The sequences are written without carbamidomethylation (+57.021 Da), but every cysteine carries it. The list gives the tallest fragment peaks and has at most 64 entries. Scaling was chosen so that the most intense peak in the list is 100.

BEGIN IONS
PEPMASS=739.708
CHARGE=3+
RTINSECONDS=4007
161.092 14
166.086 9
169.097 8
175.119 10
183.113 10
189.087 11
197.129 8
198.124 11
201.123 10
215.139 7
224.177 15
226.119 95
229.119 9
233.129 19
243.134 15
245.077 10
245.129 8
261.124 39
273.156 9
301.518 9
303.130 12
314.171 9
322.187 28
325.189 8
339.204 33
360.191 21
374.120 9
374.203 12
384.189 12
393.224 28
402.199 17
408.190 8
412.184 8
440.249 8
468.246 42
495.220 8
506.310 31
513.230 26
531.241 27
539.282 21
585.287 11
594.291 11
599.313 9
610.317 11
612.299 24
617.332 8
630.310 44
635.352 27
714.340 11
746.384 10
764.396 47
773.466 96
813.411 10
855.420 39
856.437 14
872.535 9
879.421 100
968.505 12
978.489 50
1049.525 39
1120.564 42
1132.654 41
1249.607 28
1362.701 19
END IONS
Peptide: TSGGVEVPQIEAAVDEELARF (confidence 0.99)
Modified residues: none | Elemental formula: C96H153N25O35 | Monoisotopic mass: 2216.0961 Da | Explained intensity: 72% | Cleavages seen: 17 of 20 | Protein's organism: Streptomyces peucetius | Specificity: one end was not made by the enzyme | Stretches of unproven order: T1-S2, P8-Q9
Interpreted peaks:
m/z 166.086: y(1)
m/z 322.187: y(2)
m/z 393.224: y(3)
m/z 506.310: y(4)
m/z 635.352: y(5)
m/z 764.396: y(6)
m/z 879.421: y(7)
m/z 978.489: y(8)
m/z 1049.525: y(9)
m/z 1120.564: y(10)
m/z 1249.607: y(11)
m/z 1362.701: y(12)
m/z 189.087: b(2)
m/z 303.130: b(4)
m/z 402.199: b(5)
m/z 531.241: b(6)
m/z 630.310: b(7)
m/z 855.420: b(9)
m/z 968.505: b(10)
m/z 746.384: y(6)-H2O
m/z 384.189: b(5)-H2O
m/z 513.230: b(6)-H2O
m/z 612.299: b(7)-H2O
m/z 161.092: a(2)
m/z 374.203: a(5)
m/z 197.129: int. VP
m/z 198.124: int. PQ-CO
m/z 201.123: int. VE-CO
m/z 215.139: int. IE-CO
m/z 226.119: int. PQ
m/z 229.119: int. VE
m/z 243.134: int. IE
m/z 245.077: int. DE
m/z 314.171: int. IEA
m/z 325.189: int. VPQ
m/z 339.204: int. PQI
m/z 374.120: int. DEE
m/z 468.246: int. PQIE
m/z 539.282: int. PQIEA
m/z 610.317: int. PQIEAA

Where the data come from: The sample originates from Streptomyces peucetius subsp. caesius. The protease here was trypsin. Fragmentation by HCD; spectra measured on Q Exactive HF.